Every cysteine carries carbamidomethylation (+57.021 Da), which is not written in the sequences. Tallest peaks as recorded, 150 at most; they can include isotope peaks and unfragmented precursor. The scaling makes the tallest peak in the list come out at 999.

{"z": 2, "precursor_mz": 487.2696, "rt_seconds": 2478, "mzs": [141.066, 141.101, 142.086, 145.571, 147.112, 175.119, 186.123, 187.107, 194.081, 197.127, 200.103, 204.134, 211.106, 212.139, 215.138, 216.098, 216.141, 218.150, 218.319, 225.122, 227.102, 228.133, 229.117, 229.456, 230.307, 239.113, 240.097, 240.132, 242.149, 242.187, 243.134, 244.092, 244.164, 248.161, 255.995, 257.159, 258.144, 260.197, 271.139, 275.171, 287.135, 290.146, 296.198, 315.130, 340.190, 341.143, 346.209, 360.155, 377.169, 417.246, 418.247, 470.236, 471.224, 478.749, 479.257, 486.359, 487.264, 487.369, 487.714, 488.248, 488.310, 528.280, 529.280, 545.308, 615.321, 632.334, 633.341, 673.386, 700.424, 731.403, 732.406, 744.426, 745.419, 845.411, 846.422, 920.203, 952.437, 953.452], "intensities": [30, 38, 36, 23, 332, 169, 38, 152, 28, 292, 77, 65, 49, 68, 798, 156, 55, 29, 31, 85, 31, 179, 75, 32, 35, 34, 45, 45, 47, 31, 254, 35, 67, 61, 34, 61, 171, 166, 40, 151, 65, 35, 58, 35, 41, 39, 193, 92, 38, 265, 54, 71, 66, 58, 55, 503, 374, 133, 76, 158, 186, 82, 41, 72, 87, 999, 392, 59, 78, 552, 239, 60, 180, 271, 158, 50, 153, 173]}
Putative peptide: ELVSQAAQK
Posterior probability: 0.99
Alternative assignments: nothing close
Modified residues: none; Chemical formula: C41H72N12O15; Calculated monoisotopic mass: 972.5240 Da; Error: +0.7 ppm; Bonds covered: 7 of 8; Peptide ends: one end was not made by the enzyme; Residues whose order the peaks leave open: E1-L2
Annotation: 632.33 is y6, 215.14 is a2, 731.40 is y7, 633.34 is y6 M+1, 147.11 is y1, 417.25 is y4, 243.13 is b2, 732.41 is y7 M+1, 346.21 is y3, 258.14 is y2-17, 216.10 is int. SQ, 187.11 is int. VS, 275.17 is y2, 225.12 is b2-18, 528.28 is y5-17, 200.10 is int. QA, 545.31 is y5, 287.14 is int. SQA, 257.16 is y2-18, 216.14 is a2 M+1, 418.25 is y4 M+1, 529.28 is y5-17 M+1, 271.14 is int. QAA

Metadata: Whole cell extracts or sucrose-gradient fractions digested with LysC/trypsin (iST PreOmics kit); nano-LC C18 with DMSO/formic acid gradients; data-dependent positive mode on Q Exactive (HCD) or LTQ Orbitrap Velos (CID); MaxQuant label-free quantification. Conditions of this sample: organism: Bdellovibrio bacteriovorus; material: cells; extract: whole cell extract; method: Q Exactive, HCD, 120 min gradient. Digestion of the proteins employed trypsin. The technique used to fragment the peptides was HCD.